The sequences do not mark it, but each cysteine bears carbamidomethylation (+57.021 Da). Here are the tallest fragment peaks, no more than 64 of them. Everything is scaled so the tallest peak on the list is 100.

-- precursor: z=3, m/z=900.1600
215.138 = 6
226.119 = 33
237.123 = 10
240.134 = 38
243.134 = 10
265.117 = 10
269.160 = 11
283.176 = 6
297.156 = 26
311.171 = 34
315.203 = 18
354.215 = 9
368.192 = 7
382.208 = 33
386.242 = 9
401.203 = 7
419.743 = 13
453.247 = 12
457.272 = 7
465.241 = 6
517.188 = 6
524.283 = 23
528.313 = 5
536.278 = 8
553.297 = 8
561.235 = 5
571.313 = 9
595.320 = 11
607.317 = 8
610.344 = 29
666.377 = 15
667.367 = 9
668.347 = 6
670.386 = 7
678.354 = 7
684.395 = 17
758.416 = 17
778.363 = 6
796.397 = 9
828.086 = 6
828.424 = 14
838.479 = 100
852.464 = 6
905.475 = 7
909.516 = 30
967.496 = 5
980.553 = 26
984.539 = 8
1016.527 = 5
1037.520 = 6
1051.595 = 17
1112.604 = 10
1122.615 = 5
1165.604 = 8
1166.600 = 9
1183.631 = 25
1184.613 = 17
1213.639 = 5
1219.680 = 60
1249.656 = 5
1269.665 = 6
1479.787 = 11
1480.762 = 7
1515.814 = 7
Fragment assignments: y10 838.48; y15 1219.68; int(AAP) 240.13; int(AAPA) 311.17; int(PAG) 226.12; int(PAAAA) 382.21; y11 909.52; y15^2 610.34; y12 980.55; int(GAAP) 297.16; b13 1183.63; y3 315.20; y13 1051.60; b6 684.40; y19^2 758.42; b6-18 666.38; y10^2 419.74; int(PAAAAA) 453.25; b17 1479.79; b2 243.13; b12 1112.60; y4 386.24; b6-17 667.37; b5 571.31; b13-17 1166.60; b10 984.54; b5-18 553.30; y19 1515.81; y8 670.39; b4 457.27; a2 215.14; y14 1122.62; y6 528.31
Peptide: ELITNIGSGVGAAPAGAPAAAAPAAAAAAPAK, firm
Elemental formula: C118H196N34O38; Theoretical neutral mass: 2697.4450 Da; Precursor mass error: +4.9 ppm; Share of listed intensity explained: 72%; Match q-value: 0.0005; Measured neutral mass: 2697.458 Da; Residues whose order the peaks leave open: E1-L2, I3-T4, G7-V10, G11-A12, P14-A17, P23-A24, P30-K32

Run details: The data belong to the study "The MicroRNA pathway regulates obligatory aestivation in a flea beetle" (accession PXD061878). The sample was taken from Psylliodes chrysocephalus. Recorded for this sample: material: whole body, adult females (pool of 4). Proteolysis was carried out with trypsin. Note that the data were acquired on Q Exactive with HCD fragmentation.